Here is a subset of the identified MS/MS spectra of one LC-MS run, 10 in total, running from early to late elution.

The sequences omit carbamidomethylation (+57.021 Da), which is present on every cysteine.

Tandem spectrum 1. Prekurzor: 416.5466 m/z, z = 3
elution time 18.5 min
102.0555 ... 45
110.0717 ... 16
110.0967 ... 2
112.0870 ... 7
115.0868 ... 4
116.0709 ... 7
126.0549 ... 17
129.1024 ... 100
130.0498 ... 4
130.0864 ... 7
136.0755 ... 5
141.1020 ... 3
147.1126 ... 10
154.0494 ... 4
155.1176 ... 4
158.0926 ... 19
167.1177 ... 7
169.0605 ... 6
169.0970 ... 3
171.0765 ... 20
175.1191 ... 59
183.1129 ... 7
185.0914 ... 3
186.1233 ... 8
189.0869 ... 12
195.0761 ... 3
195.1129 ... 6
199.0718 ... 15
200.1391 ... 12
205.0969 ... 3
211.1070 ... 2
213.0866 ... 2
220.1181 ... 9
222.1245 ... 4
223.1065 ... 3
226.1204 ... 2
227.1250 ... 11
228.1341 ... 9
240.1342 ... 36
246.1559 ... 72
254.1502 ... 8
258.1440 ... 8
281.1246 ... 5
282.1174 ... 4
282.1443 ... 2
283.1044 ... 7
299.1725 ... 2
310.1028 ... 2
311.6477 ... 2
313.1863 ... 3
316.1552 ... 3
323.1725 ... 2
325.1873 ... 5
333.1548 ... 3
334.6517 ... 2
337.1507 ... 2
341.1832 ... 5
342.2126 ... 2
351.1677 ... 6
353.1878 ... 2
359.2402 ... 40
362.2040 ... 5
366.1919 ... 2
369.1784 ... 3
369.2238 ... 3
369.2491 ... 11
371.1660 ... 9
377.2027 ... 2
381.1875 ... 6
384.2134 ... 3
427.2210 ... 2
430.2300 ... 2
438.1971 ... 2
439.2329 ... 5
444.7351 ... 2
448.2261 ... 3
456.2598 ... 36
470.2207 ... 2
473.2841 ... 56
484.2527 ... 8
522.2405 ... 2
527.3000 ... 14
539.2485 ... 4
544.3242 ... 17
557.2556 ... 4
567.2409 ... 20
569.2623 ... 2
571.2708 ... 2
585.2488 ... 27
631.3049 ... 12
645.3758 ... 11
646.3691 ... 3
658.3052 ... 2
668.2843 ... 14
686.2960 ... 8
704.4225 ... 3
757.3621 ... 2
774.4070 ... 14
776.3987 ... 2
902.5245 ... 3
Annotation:
175.1191 y1 +R
246.1559 y2 +A
359.2402 y3 +L
473.2841 y4 +N
544.3242 y5 +A
645.3758 y6 +T
774.4070 y7 +E
158.0926 y1-NH3
342.2126 y3-NH3
456.2598 y4-NH3
527.3000 y5-NH3
199.0718 b2-H2O
585.2488 b5-H2O
686.2960 b6-H2O
102.0555 a1
189.0869 a2
200.1391 int. NL-CO
228.1341 int. NL
240.1342 int. EK-H2O
258.1440 int. EK
299.1725 int. ANL
430.2300 int. KETA
112.0870 imm. R-NH3
Leading candidate: ESEKETANLAR
Match probability: 99%

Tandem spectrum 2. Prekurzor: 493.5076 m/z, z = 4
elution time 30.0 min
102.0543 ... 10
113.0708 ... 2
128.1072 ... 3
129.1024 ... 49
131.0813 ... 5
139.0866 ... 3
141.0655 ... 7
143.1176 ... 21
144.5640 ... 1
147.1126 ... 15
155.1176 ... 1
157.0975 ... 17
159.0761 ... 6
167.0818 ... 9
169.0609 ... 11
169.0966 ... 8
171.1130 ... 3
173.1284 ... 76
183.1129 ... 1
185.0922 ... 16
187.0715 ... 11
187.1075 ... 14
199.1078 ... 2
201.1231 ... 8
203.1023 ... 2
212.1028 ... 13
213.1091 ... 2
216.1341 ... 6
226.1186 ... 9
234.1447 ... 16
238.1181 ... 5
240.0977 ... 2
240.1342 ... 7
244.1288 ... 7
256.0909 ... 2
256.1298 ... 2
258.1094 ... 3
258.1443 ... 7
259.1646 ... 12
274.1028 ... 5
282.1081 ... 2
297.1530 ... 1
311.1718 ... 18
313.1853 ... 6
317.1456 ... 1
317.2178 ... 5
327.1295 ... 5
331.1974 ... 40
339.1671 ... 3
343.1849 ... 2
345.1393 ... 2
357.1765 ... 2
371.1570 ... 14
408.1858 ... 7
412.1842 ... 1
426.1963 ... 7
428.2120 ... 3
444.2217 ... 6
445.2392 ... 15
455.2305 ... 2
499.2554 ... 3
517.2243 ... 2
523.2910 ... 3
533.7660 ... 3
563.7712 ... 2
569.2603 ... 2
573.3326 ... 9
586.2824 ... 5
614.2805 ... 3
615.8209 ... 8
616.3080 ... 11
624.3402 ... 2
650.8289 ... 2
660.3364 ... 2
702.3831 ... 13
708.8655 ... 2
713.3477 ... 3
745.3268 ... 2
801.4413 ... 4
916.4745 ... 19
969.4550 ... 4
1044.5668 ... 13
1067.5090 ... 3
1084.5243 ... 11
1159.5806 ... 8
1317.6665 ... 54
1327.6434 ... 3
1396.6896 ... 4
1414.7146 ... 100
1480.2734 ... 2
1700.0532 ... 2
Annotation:
147.1126 y1 +K
234.1447 y2 +S
331.1974 y3 +P
445.2392 y4 +N
573.3326 y5 +K
702.3831 y6 +E
801.4413 y7 +V
916.4745 y8 +D
1044.5668 y9 +K
1159.5806 y10 +D
615.8209 y11++ +A
1317.6665 y12 +S
1414.7146 y13 +P
187.0715 b2 +EG
258.1094 b3 +A
357.1765 b4 +V
129.1024 y1-H2O
216.1341 y2-H2O
313.1853 y3-H2O
157.0975 y3-H2O++
428.2120 y4-NH3
650.8289 y12-NH3++
1396.6896 y13-H2O
169.0609 b2-H2O
240.0977 b3-H2O
339.1671 b4-H2O
426.1963 b5-H2O
102.0543 a1
159.0761 a2
143.1176 int. AV-CO
167.0818 int. PS-H2O
169.0966 int. VS-H2O
171.1130 int. AV
173.1284 int. SL-CO
183.1129 int. SL-H2O
185.0922 int. PS
187.1075 int. VS
201.1231 int. SL
212.1028 int. NP
238.1181 int. PSA-H2O
240.1342 int. EK-H2O
244.1288 int. DK
256.0909 int. SAD-H2O
256.1298 int. PSA
258.1443 int. EK
274.1028 int. SAD
371.1570 int. PSAD
614.2805 int. PSADKD
Leading candidate: EGAVSLPSADKDVEKNPSK
Match probability: 99%

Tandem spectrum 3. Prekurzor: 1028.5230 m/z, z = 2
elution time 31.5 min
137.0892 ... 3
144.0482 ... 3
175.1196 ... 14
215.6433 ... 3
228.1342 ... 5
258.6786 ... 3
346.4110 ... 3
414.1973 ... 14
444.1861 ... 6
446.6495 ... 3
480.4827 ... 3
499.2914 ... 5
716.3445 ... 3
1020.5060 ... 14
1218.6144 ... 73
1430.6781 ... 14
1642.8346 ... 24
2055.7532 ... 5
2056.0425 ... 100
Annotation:
175.1196 y1 +R
1218.6144 y10
1430.6781 y12 +PD
1642.8346 y14 +IV
228.1342 b2 +LN
414.1973 b4 +AD
2056.0425 p
Leading candidate: LNADIVPDKNGNMTQNRR
Match probability: 90%

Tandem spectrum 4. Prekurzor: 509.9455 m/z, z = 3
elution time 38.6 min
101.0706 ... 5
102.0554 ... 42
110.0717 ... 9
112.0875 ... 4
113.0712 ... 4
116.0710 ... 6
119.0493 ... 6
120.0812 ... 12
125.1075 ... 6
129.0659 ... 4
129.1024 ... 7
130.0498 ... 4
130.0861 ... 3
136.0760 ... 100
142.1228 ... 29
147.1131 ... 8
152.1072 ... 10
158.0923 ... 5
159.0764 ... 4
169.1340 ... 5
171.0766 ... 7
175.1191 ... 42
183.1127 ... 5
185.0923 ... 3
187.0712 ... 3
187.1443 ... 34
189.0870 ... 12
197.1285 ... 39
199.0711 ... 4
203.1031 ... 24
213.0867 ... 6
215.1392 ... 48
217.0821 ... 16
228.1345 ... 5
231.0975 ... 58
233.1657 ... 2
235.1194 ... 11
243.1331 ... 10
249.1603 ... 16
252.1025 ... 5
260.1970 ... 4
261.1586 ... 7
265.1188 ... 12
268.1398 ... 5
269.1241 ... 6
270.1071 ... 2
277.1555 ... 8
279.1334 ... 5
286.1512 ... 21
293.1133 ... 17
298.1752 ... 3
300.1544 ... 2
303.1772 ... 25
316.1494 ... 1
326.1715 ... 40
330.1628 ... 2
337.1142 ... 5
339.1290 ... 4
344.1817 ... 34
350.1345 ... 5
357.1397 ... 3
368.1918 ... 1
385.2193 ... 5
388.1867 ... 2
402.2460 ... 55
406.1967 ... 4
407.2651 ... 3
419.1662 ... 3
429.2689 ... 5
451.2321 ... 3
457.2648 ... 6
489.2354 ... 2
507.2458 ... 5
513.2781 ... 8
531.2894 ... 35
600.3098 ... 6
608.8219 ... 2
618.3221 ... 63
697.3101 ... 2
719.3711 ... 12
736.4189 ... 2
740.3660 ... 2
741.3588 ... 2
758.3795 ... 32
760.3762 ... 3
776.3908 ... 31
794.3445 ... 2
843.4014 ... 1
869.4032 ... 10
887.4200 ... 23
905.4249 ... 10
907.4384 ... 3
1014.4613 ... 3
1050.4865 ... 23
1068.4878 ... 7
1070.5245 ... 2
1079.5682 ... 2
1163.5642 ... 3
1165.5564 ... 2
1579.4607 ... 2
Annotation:
147.1131 y1 +K
260.1970 y2 +I
407.2651 y3 +F
736.4189 y6 +TDI
1079.5682 y9 +NTQ
608.8219 y10++ +H
215.1392 b2 +LT
129.1024 y1-H2O
130.0861 y1-NH3
531.2894 y9-H2O++
600.3098 y10-NH3++
197.1285 b2-H2O
388.1867 b7-NH3++
187.1443 a2
101.0706 imm. Q
110.0717 imm. H
120.0812 imm. F
Leading candidate: LTPHNTQTDIFIK
Match probability: 98%
Probably mixed in: ITEIYEGTSEVQR (3+, m/z 508.92): y1 175.1191, y2 303.1772, b3 344.1817, y3 402.2460, b4 457.2648, y5 618.3221, y6 719.3711, y7 776.3908, b8 907.4384

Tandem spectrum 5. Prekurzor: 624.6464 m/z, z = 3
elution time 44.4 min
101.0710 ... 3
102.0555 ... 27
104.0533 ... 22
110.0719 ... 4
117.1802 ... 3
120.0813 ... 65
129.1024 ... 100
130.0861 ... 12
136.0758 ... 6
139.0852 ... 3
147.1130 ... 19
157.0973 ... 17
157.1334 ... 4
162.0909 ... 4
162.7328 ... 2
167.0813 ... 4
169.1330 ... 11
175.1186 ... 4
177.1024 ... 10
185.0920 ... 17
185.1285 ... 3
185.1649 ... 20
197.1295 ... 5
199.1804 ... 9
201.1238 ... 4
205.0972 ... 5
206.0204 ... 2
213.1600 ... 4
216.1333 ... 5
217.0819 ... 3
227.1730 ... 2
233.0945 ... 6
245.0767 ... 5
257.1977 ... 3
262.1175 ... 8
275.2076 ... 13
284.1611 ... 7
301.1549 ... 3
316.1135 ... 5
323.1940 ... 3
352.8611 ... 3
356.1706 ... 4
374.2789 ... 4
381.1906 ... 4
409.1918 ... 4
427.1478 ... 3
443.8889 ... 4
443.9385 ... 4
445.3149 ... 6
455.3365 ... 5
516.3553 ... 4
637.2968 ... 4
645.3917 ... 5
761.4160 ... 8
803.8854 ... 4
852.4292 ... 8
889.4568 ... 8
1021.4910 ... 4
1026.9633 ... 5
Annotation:
147.1130 y1 +K
275.2076 y2 +K
374.2789 y3 +V
445.3149 y4 +A
516.3553 y5 +A
645.3917 y6 +E
323.1940 y6++
889.4568 y8 +ED
216.1333 b2 +SK
852.4292 b8
129.1024 y1-H2O
130.0861 y1-NH3
257.1977 y2-H2O
262.1175 int. GFG
316.1135 int. DEA
102.0555 imm. E
104.0533 imm. M
120.0813 imm. F
Leading candidate: SKGFGFVEMEDEAAVKK
Match probability: 99%

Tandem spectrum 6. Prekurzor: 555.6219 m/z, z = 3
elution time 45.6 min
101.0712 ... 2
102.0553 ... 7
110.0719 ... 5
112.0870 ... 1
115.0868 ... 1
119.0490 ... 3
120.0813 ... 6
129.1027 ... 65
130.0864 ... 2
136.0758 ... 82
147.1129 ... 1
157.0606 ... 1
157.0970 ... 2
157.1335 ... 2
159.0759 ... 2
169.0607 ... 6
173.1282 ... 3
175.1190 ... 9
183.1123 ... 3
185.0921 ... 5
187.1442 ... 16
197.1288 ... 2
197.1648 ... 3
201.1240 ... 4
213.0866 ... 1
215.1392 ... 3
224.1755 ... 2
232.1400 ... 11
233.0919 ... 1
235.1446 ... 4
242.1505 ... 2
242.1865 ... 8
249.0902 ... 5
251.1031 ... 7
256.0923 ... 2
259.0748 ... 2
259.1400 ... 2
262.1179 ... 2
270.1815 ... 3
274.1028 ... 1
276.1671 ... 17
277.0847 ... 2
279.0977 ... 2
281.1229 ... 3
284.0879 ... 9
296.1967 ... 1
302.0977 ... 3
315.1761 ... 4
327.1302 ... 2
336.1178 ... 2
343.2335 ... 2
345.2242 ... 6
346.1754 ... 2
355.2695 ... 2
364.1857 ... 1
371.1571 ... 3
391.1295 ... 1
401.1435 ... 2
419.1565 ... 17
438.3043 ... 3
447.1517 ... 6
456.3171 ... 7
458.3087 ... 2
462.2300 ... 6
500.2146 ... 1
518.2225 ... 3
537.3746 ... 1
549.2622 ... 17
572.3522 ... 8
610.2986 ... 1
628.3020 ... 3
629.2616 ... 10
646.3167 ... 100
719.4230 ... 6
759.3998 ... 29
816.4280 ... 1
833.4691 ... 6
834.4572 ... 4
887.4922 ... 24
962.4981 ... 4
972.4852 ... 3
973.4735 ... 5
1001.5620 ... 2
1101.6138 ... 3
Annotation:
175.1190 y1 +R
276.1671 y2 +T
462.2300 y4 +GE
549.2622 y5 +S
646.3167 y6 +P
759.3998 y7 +L
887.4922 y8 +K
302.0977 b3 +EGD
259.1400 y2-NH3
628.3020 y6-H2O
169.0607 b2-H2O
284.0879 b3-H2O
447.1517 b4-H2O
102.0553 a1
159.0759 a2
274.1028 a3
157.0970 int. PS-CO
173.1282 int. VT-CO
183.1123 int. VT-H2O
185.0921 int. PS
187.1442 int. TI-CO
197.1288 int. TI-H2O
201.1240 int. VT
215.1392 int. TI
242.1865 int. IK
251.1031 int. DY-CO
279.0977 int. DY
336.1178 int. GDY
343.2335 int. TIK
346.1754 int. YVT-H2O
355.2695 int. IKL
364.1857 int. YVT
371.1571 int. PSGE
456.3171 int. TIKL
112.0870 imm. R-NH3
136.0758 imm. Y
Leading candidate: EGDYVTIKLPSGETR
Match probability: 99%
Probably mixed in: M[Oxidation]ENFNLIGR (2+, m/z 555.28): y2 232.1400, b2 277.0847, y3 345.2242, b3 391.1295, y4 458.3087, y5 572.3522, y6 719.4230, y8 962.4981

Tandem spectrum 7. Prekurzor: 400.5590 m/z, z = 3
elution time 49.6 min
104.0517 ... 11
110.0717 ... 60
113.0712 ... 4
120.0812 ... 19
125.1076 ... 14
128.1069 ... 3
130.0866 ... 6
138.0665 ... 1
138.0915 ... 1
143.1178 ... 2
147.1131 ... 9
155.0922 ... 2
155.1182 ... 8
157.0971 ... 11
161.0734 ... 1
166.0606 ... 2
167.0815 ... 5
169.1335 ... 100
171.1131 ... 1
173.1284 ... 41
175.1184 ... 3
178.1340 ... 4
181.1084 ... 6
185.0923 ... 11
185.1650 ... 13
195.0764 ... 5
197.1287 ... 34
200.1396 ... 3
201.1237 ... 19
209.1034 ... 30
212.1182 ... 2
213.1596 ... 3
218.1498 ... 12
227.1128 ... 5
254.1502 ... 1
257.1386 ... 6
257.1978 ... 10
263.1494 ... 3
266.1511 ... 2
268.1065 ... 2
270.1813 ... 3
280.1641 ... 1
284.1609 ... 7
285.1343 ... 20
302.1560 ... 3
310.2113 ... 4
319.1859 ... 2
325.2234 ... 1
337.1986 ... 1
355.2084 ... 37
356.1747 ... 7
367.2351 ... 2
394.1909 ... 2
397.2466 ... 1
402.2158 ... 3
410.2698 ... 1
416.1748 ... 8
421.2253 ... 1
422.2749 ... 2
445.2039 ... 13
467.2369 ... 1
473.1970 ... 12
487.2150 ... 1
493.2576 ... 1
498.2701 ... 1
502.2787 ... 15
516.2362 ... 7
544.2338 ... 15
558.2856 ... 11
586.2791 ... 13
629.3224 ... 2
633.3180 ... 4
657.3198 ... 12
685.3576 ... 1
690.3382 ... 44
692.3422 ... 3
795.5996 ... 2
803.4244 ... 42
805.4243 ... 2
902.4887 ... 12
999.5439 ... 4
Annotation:
147.1131 y1 +K
218.1498 y2 +A
355.2084 y3 +H
502.2787 y4 +F
633.3180 y5 +M
690.3382 y6 +G
803.4244 y7 +L
402.2158 y7++
902.4887 y8 +V
999.5439 y9 +P
201.1237 b2 +LS
397.2466 b4 +PV
130.0866 y1-NH3
200.1396 y2-H2O
337.1986 y3-H2O
280.1641 b3-H2O
173.1284 a2
270.1813 a3
143.1178 int. LG-CO
157.0971 int. SP-CO
167.0815 int. SP-H2O
169.1335 int. PV-CO
171.1131 int. LG
181.1084 int. HA-CO
185.0923 int. SP
185.1650 int. VL-CO
197.1287 int. PV
209.1034 int. HA
213.1596 int. VL
257.1386 int. FH-CO
266.1511 int. SPV-H2O
284.1609 int. SPV
285.1343 int. FH
302.1560 int. LGM
310.2113 int. PVL
356.1747 int. FHA
367.2351 int. PVLG
416.1748 int. MFH
473.1970 int. GMFH
487.2150 int. MFHA
104.0517 imm. M
110.0717 imm. H
120.0812 imm. F
Leading candidate: LSPVLGMFHAK
Match probability: 99%

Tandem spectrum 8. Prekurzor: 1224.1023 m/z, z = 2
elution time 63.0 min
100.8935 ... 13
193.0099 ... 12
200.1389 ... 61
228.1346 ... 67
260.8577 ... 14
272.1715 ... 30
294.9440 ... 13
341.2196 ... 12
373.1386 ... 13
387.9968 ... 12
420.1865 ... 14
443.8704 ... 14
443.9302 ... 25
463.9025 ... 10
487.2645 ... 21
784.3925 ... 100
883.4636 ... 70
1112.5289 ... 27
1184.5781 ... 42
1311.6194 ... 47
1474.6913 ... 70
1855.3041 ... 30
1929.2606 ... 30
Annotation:
272.1715 y2 +PR
487.2645 y4 +TN
784.3925 y7 +PAE
883.4636 y8 +V
1112.5289 y11 +GGD
1311.6194 y14 +GAA
1474.6913 y15 +Y
228.1346 b2 +NI
341.2196 b3 +L
200.1389 a2
Leading candidate: NILFNEELYGAAGGDVPAETNPR
Match probability: 90%

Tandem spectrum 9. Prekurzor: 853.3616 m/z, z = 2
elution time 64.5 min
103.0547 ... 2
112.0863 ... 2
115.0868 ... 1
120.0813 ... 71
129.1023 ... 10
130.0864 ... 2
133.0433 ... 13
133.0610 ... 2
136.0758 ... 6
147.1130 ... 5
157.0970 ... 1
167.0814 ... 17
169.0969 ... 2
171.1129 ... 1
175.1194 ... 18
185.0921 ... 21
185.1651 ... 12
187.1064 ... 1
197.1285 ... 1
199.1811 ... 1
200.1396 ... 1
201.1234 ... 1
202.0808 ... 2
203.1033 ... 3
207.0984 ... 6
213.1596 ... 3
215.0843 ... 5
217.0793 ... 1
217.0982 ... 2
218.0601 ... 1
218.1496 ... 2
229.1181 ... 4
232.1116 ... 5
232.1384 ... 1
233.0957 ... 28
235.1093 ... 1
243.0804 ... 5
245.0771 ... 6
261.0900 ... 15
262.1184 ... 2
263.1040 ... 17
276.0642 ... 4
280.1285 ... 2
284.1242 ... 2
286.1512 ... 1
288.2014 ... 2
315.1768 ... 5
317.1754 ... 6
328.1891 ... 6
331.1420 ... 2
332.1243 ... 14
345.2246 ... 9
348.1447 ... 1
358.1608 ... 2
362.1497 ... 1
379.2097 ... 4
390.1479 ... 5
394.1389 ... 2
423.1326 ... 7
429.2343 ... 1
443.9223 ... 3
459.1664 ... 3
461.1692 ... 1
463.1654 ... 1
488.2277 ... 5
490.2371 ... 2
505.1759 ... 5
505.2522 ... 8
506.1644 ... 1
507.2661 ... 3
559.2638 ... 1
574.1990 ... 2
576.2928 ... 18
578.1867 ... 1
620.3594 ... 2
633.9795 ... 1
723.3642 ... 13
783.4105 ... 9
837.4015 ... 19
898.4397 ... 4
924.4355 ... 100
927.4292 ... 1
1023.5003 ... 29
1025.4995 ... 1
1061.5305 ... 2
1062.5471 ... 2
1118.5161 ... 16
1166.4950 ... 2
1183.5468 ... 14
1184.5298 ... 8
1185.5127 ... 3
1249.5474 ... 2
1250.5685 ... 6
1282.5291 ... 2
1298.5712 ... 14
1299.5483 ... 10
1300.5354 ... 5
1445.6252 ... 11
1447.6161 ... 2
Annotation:
175.1194 y1 +R
288.2014 y2 +L
345.2246 y3 +G
505.2522 y4 +C
576.2928 y5 +A
723.3642 y6 +F
837.4015 y7 +N
924.4355 y8 +S
1023.5003 y9 +V
1183.5468 y10 +C
1298.5712 y11 +D
1445.6252 y12 +F
261.0900 b2 +EM
488.2277 y4-NH3
559.2638 y5-NH3
1166.4950 y10-NH3
243.0804 b2-H2O
390.1479 b3-H2O
505.1759 b4-H2O
233.0957 a2
169.0969 int. VS-H2O
171.1129 int. GL
187.1064 int. VS
202.0808 int. SN
218.0601 int. CG
235.1093 int. FD-CO
262.1184 int. NF
263.1040 int. FD
276.0642 int. DC
331.1420 int. CGL
423.1326 int. FDC
112.0863 imm. R-NH3
120.0813 imm. F
133.0433 imm. C(cam)
Leading candidate: EMFDCVSNFACGLR
Match probability: 99%
Probably mixed in: VLDEMGYDYIQFGR (2+, m/z 853.40): b2 213.1596, y2 232.1384, b3 328.1891, y3 379.2097, y4 507.2661, y6 783.4105, y7 898.4397

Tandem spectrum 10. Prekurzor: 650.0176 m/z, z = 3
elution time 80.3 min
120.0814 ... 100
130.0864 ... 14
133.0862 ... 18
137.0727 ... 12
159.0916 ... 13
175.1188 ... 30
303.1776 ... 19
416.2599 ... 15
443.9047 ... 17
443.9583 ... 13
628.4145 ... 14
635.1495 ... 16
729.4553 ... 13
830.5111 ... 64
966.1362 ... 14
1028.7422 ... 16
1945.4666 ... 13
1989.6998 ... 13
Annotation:
175.1188 y1 +R
303.1776 y3 +AG
416.2599 y4 +L
628.4145 y6 +VL
729.4553 y7 +T
830.5111 y8 +T
120.0814 imm. F
Leading candidate: FANGICDNLLTTVLLAGR
Match probability: 90%

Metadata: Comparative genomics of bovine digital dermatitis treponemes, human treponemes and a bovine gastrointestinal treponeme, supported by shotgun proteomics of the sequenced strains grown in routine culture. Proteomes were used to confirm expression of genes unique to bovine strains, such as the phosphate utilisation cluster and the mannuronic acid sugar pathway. The sample: material: cell pellet. The digesting enzyme was trypsin. MS instrument: Q Exactive.